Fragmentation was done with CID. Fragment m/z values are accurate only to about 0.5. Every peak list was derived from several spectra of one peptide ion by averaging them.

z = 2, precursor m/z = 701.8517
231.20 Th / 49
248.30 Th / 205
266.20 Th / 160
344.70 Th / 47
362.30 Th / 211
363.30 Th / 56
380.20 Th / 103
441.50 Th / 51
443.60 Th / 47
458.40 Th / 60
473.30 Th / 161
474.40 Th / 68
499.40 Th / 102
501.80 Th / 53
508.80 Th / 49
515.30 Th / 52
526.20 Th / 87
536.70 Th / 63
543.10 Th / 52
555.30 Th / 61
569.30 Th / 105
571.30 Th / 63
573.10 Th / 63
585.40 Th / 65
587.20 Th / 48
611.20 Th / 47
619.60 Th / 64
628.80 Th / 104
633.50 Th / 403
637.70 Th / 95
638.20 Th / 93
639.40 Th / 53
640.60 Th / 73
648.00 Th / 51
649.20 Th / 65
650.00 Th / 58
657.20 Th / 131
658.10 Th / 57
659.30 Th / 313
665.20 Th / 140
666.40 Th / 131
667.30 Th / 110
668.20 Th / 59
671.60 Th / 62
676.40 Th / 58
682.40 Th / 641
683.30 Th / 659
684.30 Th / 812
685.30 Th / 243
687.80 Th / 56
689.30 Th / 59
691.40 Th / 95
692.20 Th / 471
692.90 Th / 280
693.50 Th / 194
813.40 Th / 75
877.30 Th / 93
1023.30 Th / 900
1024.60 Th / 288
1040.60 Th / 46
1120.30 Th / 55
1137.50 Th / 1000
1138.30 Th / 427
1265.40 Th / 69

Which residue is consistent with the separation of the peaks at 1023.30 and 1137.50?
The step is 114.20; asparagine (N) has residue mass 114.04 and matches it.

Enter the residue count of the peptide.
Residues: 12.

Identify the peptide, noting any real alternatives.
HKNPLTGEYSEK
Assignment confidence: 99%

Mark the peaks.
{"b(2)-18": 248.30, "b(2)": 266.20, "b(3)-18": 362.30, "b(3)": 380.20, "y(4)": 526.20, "y(10)^2": 569.30, "b(11)^2": 628.80, "y(11)^2": 633.50, "y(5)-17": 638.20, "b(6)": 691.40, "p-18^2": 692.90, "y(7)": 813.40, "b(8)": 877.30, "y(9)": 1023.30, "b(9)": 1040.60, "y(10)": 1137.50, "y(10) M+1": 1138.30}

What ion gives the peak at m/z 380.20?
The peak at m/z 380.20 is b(3): the first 3 residues (HKN), charge 1+.

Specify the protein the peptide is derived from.
Calnexin homolog (cal1, P36581), residues 175 to 186.

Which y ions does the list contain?
y4, y7, y9, y10 and y11.

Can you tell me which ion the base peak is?
The peak at m/z 1137.50 belongs to y(10), i.e. the last 10 residues (NPLTGEYSEK), charge 1+.